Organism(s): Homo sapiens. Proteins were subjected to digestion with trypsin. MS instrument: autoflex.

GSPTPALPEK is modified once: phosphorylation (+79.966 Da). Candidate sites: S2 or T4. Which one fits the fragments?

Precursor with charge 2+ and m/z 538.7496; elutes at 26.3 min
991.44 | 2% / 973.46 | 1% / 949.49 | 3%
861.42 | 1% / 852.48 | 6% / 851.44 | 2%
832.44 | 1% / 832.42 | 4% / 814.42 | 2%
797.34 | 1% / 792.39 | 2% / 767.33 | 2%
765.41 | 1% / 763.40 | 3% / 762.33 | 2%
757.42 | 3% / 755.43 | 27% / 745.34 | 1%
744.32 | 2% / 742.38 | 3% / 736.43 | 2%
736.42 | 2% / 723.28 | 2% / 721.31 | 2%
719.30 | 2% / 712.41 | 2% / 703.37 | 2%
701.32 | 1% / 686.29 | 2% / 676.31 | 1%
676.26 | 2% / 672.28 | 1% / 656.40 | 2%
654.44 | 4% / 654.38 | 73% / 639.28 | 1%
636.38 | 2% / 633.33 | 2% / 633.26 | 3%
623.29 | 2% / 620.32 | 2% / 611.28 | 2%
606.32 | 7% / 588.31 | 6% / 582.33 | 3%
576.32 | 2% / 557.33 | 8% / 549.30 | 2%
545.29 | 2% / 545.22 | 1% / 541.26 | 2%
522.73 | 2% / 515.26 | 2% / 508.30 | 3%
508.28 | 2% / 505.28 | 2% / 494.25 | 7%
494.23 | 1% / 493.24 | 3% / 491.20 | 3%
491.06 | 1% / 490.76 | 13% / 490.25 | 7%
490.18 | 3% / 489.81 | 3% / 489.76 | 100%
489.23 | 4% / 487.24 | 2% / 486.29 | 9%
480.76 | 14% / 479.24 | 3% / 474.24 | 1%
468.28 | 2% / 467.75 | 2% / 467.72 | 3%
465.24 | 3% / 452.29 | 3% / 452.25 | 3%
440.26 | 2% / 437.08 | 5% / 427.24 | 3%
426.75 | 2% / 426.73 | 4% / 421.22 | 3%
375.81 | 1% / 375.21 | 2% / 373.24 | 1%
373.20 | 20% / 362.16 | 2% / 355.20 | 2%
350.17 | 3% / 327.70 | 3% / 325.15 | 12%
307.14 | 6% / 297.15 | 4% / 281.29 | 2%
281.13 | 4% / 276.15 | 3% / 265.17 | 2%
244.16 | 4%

Compatible with y8^2 at 426.75, y7 at 755.43 and y8 at 852.48: S2. Not compatible: T4. The modification sits at S2, so the peptide is GS[+79.9663]PTPALPEK.

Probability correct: 99%
Peak annotations: {"y2": 276.15, "b4-98": 325.15, "y6^2": 327.70, "y3-18": 355.20, "y3": 373.20, "y8^2": 426.75, "y4-18": 468.28, "y4": 486.29, "parent-98^2": 489.76, "b6-98": 493.24, "y5": 557.33, "b7-98": 606.32, "y6-18": 636.38, "y6": 654.38, "b7-18": 686.29, "b8-98": 703.37, "y7": 755.43, "b9-98": 832.42, "y8": 852.48}